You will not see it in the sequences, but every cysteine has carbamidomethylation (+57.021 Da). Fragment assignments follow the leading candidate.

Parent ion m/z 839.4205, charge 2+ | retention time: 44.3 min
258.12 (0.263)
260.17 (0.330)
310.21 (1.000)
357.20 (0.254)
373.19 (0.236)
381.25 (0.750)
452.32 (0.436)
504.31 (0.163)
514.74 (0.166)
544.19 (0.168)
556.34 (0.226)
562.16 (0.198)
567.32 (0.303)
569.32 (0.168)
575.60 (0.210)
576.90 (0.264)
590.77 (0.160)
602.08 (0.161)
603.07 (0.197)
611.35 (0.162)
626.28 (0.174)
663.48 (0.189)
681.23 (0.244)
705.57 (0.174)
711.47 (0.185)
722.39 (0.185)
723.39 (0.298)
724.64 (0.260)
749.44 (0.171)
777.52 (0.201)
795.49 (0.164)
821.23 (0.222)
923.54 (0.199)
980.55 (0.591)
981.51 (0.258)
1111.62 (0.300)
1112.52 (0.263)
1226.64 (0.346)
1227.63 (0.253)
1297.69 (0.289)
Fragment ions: 310.21 = b3, 381.25 = b4, 980.55 = y9, 452.32 = b5, 1226.64 = y11, 260.17 = y2, 567.32 = b6, 1111.62 = y10, 1297.69 = y12, 1112.52 = y10 M+1, 981.51 = y9 M+1, 1227.63 = y11 M+1, 681.23 = b7-NH3, 373.19 = y3, 556.34 = y10 2+, 575.60 = y5, 923.54 = y8, 722.39 = y6, 504.31 = y4
Peptide: (pyro)-QVVAADMGSNFAMILK
How sure: 99%
Runners-up: none found
Modified residues: cyclisation to pyroglutamate on the N-terminus
Molecular formula: C74H120N18O22S2
Theoretical neutral mass: 1676.8266 Da
Explained intensity: 61%
Cleavages seen: 11 of 15
Measured neutral mass: 1676.826 Da

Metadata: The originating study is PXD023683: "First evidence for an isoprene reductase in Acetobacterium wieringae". Experimental condition: organism: enrichment culture (Acetobacterium wieringae and Comamonas sp.); material: cells; medium: H2/bicarbonate minimal medium; treatment: isoprene; time: 10 days. The proteins underwent trypsin digestion. These are HCD spectra acquired on Orbitrap Fusion Lumos. Low-resolution MS/MS; allow 0.5 m/z on fragment masses.